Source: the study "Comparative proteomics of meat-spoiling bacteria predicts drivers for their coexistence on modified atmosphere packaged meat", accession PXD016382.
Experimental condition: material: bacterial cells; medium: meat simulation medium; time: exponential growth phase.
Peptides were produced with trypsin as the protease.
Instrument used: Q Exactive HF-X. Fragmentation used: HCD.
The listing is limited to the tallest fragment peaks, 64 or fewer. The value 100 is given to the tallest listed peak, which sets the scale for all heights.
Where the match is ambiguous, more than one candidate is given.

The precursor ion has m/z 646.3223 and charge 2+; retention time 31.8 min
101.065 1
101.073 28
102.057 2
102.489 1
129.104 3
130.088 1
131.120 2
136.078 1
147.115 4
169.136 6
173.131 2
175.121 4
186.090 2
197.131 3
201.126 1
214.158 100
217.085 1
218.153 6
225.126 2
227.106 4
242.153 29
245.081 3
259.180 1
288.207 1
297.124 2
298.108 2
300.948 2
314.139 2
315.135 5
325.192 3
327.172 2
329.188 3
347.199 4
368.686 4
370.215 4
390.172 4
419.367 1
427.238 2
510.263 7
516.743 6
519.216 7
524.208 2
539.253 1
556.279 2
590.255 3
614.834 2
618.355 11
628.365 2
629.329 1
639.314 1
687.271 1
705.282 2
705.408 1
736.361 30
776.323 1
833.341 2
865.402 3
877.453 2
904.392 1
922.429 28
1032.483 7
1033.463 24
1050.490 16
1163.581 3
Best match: (cam)-ALQGEPEYEAK 60%
Neutral mass: 1290.630 Da
Explained peaks: 147.115 is y1, 218.153 is y2, 347.199 is y3, 510.263 is y4, 639.314 is y5, 736.361 is y6, 368.686 is y6++, 865.402 is y7, 922.429 is y8, 1050.490 is y9, 1163.581 is y10, 242.153 is b2, 370.215 is b3, 427.238 is b4, 556.279 is b5, 129.104 is y1-H2O, 130.088 is y1-NH3, 201.126 is y2-NH3, 329.188 is y3-H2O, 1032.483 is y9-H2O, 1033.463 is y9-NH3, 516.743 is y9-H2O++, 539.253 is b5-NH3, 101.073 is a1, 214.158 is a2, 186.090 is int. QG, 227.106 is int. EP, 297.124 is int. QGE-H2O, 315.135 is int. QGE, 390.172 is int. PEY, 519.216 is int. EPEY, 590.255 is int. PEYEA, 102.057 is imm(E), 136.078 is imm(Y)